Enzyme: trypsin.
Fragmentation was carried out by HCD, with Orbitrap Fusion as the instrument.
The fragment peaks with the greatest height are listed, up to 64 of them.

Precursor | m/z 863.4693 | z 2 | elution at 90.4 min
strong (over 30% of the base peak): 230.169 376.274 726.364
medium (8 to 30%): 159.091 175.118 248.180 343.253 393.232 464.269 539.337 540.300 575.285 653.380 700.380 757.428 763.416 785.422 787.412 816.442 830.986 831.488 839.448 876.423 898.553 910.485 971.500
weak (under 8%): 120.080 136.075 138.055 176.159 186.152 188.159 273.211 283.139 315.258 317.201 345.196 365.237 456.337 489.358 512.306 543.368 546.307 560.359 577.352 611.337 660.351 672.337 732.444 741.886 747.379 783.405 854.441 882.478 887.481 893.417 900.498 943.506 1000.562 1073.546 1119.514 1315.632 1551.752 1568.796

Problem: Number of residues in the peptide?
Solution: Length: 10 residues.

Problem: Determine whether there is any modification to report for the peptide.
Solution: Reportable modification: yes; a TMT 6/10/11-plex tag on the N-terminus and a TMT 6/10/11-plex tag on K10.

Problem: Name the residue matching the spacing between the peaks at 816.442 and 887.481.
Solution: The interval measures 71.039 and matches alanine (A), residue mass 71.037.

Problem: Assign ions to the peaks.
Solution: y1 +K[TMT6plex] at 376.27, y2 +Y at 539.34, y3 +N at 653.38, y4 +Y at 816.44, y5 +A at 887.48, y6 +I at 1000.56, b1 +[TMT6plex]-Y at 393.23, b2 +F at 540.30, b3 +A at 611.34, b4 +D at 726.36, b5 +I at 839.45, b6 +A at 910.49, b7 +Y at 1073.55, a1 at 365.24, a2 at 512.31, immonium F at 120.08, immonium Y at 136.08, intact tag at 230.17

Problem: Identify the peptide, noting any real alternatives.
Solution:
- [TMT6plex]-YFADIAYNYK[TMT6plex] (90%)

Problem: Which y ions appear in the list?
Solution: y1, y2, y3, y4, y5 and y6.

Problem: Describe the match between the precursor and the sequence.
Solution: theoretical_mz=863.4663; error=+3.5 ppm.

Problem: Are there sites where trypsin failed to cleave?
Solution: No missed cleavages.